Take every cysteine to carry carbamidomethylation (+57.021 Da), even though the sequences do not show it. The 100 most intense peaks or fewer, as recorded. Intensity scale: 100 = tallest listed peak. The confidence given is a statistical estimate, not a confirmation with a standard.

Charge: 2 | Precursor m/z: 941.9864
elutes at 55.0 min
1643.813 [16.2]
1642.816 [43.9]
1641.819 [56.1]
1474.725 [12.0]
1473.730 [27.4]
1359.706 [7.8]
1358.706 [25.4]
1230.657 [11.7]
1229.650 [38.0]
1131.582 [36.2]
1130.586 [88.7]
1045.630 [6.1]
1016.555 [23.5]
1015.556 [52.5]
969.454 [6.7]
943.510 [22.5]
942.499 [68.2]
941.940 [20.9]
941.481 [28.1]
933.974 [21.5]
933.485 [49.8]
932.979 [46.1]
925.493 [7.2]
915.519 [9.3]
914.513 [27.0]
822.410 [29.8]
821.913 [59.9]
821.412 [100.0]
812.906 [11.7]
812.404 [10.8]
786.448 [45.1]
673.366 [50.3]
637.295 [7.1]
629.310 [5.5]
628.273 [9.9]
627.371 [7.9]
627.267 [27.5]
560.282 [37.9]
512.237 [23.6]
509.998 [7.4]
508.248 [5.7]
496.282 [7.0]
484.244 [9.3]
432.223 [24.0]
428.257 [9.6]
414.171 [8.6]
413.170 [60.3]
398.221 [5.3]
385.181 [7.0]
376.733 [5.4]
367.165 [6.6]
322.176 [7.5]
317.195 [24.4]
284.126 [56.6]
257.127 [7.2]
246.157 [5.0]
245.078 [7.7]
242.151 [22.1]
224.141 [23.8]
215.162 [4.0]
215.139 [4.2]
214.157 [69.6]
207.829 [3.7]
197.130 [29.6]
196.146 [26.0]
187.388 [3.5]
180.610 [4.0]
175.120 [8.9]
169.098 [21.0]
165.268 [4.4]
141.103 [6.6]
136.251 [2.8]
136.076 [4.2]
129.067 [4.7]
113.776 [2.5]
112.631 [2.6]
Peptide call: QLPADEVDTQLLQDAAR - 99%
Modified residues: none
Intensity explained: 79%
Bond coverage: 14 of 16
Source protein: U6 snRNA-associated Sm-like protein LSm2 (LSM2, Q9Y333)
Protein positions: 71-87
Measured neutral mass: 1881.958 Da
Peak assignments:
m/z 141.103: internal-PA-28
m/z 169.098: internal-PA
m/z 175.120: y1
m/z 214.157: a2
m/z 215.162: a2 M+1
m/z 224.141: b2-18
m/z 242.151: b2
m/z 245.078: internal-DE
m/z 246.157: y2
m/z 284.126: internal-PAD
m/z 317.195: y3
m/z 322.176: b3-17
m/z 413.170: internal-PADE
m/z 414.171: internal-PADE M+1
m/z 432.223: y4
m/z 508.248: b5-17
m/z 512.237: internal-PADEV
m/z 560.282: y5
m/z 627.267: internal-PADEVD
m/z 628.273: internal-PADEVD M+1
m/z 673.366: y6
m/z 786.448: y7
m/z 812.404: y15-18^2
m/z 812.906: y15-17^2
m/z 821.412: y15^2
m/z 821.913: y15^2 M+1
m/z 822.410: y15^2 M+2
m/z 914.513: y8
m/z 915.519: y8 M+1
m/z 932.979: p-18^2
m/z 933.485: p-18^2 M+1
m/z 969.454: b9
m/z 1015.556: y9
m/z 1016.555: y9 M+1
m/z 1130.586: y10
m/z 1131.582: y10 M+1
m/z 1229.650: y11
m/z 1230.657: y11 M+1
m/z 1358.706: y12
m/z 1359.706: y12 M+1
m/z 1473.730: y13
m/z 1474.725: y13 M+1
m/z 1641.819: y15
m/z 1642.816: y15 M+1
m/z 1643.813: y15 M+2

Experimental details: Biological source: Homo sapiens. The fragmentation method was HCD.